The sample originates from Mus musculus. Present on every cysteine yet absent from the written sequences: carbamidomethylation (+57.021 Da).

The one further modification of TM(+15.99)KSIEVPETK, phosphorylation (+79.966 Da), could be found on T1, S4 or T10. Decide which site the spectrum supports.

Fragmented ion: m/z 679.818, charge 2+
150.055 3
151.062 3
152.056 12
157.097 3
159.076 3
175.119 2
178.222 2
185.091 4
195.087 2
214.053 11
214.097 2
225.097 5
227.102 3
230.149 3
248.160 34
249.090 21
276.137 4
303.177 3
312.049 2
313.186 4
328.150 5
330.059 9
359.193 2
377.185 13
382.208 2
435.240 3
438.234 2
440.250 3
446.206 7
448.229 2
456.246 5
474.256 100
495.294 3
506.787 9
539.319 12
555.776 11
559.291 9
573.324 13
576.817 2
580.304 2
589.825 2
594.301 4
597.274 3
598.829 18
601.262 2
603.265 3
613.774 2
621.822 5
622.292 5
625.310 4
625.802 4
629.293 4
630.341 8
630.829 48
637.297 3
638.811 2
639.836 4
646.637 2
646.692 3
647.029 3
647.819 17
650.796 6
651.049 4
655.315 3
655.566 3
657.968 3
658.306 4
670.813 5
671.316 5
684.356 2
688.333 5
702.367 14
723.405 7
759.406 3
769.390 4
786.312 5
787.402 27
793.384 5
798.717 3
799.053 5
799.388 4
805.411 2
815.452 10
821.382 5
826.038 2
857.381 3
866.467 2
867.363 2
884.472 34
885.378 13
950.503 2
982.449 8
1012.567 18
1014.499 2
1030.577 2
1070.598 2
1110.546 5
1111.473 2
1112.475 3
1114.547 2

Localization to S4 is in line with b2 at 249.090, b3 at 377.185 and y9^2 at 555.776; localization to T1 is not. Take y2 at 248.160, y4 at 474.256 and y6 at 702.367: this evidence fits S4 and not T10. Assigned site S4: TM(+15.99)KS(+79.97)IEVPETK.

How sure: near certain
Matched peaks: {"185.09": "b2-CH4SO", "227.10": "internal PE", "230.15": "y2-H2O", "248.16": "y2", "249.09": "b2", "276.14": "internal M(+15.99)K", "313.19": "b3-CH4SO", "328.15": "internal PET", "359.19": "y3-H2O", "377.19": "b3", "446.21": "b4-H3PO4", "456.25": "y4-H2O", "474.26": "y4", "506.79": "y9-H3PO4^2", "555.78": "y9^2", "559.29": "b5-H3PO4", "573.32": "y5", "580.30": "y10-H3PO4^2", "629.29": "y10^2", "630.83": "precursor-H3PO4^2", "647.82": "precursor-CH4SO^2", "670.81": "precursor-H2O^2", "671.32": "precursor-H2O^2 13C", "684.36": "y6-H2O", "688.33": "b6-H3PO4", "702.37": "y6", "786.31": "b6", "787.40": "b7-H3PO4", "815.45": "y7", "821.38": "b7-CH4SO", "857.38": "a7", "867.36": "b7-H2O", "885.38": "b7", "1012.57": "y9-H3PO4", "1110.55": "y9", "1111.47": "b9", "1112.48": "b9 13C", "1114.55": "b10-H3PO4"}